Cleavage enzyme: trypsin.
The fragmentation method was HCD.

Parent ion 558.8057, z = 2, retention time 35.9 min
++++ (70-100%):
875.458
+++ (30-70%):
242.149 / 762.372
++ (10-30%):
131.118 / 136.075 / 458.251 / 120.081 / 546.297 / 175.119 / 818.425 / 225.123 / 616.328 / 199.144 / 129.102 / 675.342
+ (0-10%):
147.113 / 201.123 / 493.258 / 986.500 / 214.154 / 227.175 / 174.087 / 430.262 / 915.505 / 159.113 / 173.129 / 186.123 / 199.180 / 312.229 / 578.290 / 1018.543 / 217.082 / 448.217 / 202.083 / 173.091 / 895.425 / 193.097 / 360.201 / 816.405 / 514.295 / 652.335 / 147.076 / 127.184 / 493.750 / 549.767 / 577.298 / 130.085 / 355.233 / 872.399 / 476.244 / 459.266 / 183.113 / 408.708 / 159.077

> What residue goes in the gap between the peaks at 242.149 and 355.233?
Between the peaks lies a gap of 113.084, matching leucine or isoleucine (L/I), for which the residue mass is 113.084.

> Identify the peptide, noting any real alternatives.
- IQISESVANR: firm

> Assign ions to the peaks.
- internal IS-CO, 173.129
- y1, 175.119
- internal IS-H2O, 183.113
- internal IS, 201.123
- a2, 214.154
- internal SE, 217.082
- b2-NH3, 225.123
- b2, 242.149
- b3, 355.233
- y3, 360.201
- y4, 459.266
- y9-H2O++, 493.258
- y9-NH3++, 493.750
- y5, 546.297
- y6, 675.342
- y7, 762.372
- y8, 875.458